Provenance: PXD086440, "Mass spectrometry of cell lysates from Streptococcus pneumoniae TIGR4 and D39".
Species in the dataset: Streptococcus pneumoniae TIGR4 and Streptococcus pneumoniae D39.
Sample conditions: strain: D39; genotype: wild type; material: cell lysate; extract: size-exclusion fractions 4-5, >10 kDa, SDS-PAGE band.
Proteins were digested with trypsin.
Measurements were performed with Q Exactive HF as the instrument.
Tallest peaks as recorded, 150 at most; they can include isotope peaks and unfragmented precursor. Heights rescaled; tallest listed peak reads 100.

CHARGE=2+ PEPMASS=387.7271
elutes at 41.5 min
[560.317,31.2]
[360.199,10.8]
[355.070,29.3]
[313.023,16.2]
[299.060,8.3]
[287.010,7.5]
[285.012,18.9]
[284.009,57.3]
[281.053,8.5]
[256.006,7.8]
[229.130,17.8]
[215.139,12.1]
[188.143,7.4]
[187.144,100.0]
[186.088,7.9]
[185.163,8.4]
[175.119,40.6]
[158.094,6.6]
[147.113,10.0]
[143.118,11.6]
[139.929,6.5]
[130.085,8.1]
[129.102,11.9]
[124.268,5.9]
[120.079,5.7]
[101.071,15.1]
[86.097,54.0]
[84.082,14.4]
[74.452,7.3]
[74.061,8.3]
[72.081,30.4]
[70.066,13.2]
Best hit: TLSLGQR [toss-up, 50%]
Observed mass: 773.440 Da
Peak identities:
  74.061 a1
  86.097 imm L/I
  101.071 imm Q
  158.094 y1-NH3
  175.119 y1
  186.088 int GQ
  187.144 a2
  215.139 b2
  360.199 y3
  560.317 y5